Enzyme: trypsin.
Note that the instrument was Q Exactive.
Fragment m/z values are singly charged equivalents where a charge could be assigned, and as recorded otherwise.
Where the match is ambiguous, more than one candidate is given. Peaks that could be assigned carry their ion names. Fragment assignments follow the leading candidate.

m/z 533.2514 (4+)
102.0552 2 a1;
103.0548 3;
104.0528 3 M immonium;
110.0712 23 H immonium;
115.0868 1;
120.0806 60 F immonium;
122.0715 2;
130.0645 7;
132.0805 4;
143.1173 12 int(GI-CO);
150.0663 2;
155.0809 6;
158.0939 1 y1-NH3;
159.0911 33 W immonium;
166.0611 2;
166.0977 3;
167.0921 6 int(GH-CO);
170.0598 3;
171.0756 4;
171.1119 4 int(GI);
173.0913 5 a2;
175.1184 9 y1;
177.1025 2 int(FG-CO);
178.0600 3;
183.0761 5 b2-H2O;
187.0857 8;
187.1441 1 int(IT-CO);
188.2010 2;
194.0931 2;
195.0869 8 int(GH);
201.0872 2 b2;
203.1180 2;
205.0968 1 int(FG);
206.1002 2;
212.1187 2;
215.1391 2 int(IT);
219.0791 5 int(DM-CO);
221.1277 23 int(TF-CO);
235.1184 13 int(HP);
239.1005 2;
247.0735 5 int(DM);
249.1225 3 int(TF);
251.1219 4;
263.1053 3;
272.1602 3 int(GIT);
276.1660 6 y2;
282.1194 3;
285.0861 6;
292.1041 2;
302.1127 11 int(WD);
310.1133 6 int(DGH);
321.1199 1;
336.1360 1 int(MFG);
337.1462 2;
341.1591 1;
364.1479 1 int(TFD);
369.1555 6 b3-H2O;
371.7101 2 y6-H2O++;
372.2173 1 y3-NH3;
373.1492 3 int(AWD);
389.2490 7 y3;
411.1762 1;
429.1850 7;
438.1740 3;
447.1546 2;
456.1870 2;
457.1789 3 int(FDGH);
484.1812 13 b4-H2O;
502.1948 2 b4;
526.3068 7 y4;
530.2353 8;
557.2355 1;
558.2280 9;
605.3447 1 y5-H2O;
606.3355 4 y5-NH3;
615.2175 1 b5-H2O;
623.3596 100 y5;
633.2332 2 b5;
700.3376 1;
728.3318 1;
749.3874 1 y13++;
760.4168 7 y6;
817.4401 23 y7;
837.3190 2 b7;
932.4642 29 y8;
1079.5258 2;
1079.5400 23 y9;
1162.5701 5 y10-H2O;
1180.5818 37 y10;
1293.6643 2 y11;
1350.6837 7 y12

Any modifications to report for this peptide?
No.

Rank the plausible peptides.
EAWDMFGITFDGHPHLTR (0.99)